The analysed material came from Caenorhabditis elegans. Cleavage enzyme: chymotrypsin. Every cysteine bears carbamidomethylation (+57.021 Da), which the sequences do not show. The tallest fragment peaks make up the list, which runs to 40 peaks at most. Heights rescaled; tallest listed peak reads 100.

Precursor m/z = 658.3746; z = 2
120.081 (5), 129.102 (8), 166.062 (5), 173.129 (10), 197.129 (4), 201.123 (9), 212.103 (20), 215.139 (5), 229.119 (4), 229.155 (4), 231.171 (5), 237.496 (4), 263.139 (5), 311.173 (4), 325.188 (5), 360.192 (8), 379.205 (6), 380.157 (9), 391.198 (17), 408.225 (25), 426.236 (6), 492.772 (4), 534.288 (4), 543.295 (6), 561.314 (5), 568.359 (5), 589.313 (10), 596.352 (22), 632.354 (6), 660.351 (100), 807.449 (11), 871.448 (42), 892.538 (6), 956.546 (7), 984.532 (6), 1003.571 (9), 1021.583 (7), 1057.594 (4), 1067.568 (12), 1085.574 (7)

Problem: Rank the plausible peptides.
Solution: RM[Oxidation]TALAPNLTVL
Match confidence: secure
Next best: n/a

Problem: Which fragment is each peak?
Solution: 173.129 [internal-TV-CO], 197.129 [internal-LT-H2O], 201.123 [internal-TV], 212.103 [internal-PN], 215.139 [internal-LT], 231.171 [y2], 325.188 [internal-PNL], 379.205 [b7 2+], 426.236 [internal-PNLT], 492.772 [b9 2+], 534.288 [b10-H2O 2+], 543.295 [b10 2+], 589.313 [b5], 596.352 [b6-CH4SO], 632.354 [a6], 660.351 [b6], 807.449 [b8-CH4SO], 871.448 [b8], 984.532 [b9], 1021.583 [b10-CH4SO], 1067.568 [b10-H2O], 1085.574 [b10]

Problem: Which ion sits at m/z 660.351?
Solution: It is b6 at m/z 660.351: the first 6 residues (RMTALA), charge 1+.

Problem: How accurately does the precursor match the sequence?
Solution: The calculated m/z is 658.3738, so the error is +1.3 ppm.

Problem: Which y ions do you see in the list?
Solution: y2.

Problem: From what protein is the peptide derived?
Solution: Nop domain-containing protein (nol-58, O45012), residues 276 to 287.